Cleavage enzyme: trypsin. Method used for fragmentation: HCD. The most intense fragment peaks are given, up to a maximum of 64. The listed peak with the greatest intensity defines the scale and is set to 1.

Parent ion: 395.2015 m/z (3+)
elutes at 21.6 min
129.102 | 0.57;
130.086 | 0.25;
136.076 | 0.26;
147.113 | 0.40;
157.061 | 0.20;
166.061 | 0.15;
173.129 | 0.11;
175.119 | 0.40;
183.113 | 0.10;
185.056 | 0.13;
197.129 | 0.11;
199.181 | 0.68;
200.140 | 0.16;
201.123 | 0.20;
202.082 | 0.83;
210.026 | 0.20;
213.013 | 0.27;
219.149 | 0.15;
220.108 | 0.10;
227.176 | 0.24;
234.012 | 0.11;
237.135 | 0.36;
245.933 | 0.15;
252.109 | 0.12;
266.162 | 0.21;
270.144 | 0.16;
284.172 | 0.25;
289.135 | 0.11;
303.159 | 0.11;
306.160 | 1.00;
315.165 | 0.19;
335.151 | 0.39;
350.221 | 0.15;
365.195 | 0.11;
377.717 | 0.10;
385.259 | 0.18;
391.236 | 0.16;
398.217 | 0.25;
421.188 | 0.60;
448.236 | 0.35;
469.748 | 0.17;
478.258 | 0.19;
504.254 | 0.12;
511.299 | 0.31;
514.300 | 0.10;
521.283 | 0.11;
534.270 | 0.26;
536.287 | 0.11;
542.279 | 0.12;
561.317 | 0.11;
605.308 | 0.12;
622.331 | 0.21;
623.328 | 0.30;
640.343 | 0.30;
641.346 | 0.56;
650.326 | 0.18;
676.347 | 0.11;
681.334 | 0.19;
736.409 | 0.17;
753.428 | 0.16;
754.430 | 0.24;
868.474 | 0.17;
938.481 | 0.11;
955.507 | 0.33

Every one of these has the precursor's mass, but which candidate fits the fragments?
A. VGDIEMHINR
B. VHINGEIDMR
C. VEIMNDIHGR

Candidate B.

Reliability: 99%
Fragment assignments: 175.119: y1, 306.160: y2, 421.188: y3, 534.270: y4, 237.135: b2, 350.221: b3, 521.283: b5, 650.326: b6, 289.135: y2-NH3, 504.254: b5-NH3, 622.331: a6, 365.195: HIN internal
Looks chimeric with: IISNIELNHK (3+, m/z 394.23): 147.113: y1, 227.176: b2, 284.172: y2, 398.217: y3, 511.299: y4, 640.343: y5, 753.428: y6